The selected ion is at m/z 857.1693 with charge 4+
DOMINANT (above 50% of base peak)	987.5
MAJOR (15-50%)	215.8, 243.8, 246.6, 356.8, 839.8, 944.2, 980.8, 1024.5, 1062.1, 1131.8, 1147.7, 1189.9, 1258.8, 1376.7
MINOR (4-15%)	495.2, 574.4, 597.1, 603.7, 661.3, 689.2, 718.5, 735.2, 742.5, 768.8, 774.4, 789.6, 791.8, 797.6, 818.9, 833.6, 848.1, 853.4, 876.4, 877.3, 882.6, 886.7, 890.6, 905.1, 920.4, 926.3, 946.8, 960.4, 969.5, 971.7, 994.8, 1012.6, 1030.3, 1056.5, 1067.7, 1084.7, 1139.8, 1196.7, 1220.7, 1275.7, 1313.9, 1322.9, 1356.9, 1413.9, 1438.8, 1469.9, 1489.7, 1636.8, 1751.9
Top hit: EILIEAIEHDGFAHVDFLTQC[+57.0215]PTWNKDAR, almost certain
PTMs: carbamidomethylation on C21 | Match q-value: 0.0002 | Observed mass: 3424.648 Da | Order taken from the database: E1-I2, I4-I7, E8-H9, D10-G11, N25-A28
Assignments:
574.4 → y_9++
603.7 → y_5
689.2 → y_11++
789.6 → y_6
818.9 → y_13++
876.4 → y_14++ or y_22-H2O+++
886.7 → b_16-H2O++
890.6 → y_7
926.3 → y_15++
980.8 → y_25-H2O+++
987.5 → y_8
994.8 → y_16++
1024.5 → y_26+++
1030.3 → y_17++
1062.1 → y_27+++
1084.7 → b_28+++
1147.7 → y_9
1189.9 → y_20++
1220.7 → b_11
1275.7 → y_10
1313.9 → y_22-H2O++
1322.9 → y_22++
1376.7 → y_11
1438.8 → b_13
1489.7 → y_12
1636.8 → y_13
1751.9 → y_14

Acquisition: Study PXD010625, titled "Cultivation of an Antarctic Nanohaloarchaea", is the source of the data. Recorded for this sample: run type: fraction series; organism: Candidatus Nanohaloarchaeum antarcticus with Halorubrum lacusprofundi (enrichment co-culture); material: cells (whole cell protein extract); extract: SDS-PAGE gel slice, in-gel trypsin digest; fraction: gel slice below 52 kDa. Protease used: trypsin. Mass spectrometer used: Orbitrap Fusion Lumos. Fragment m/z values are accurate only to about 0.5.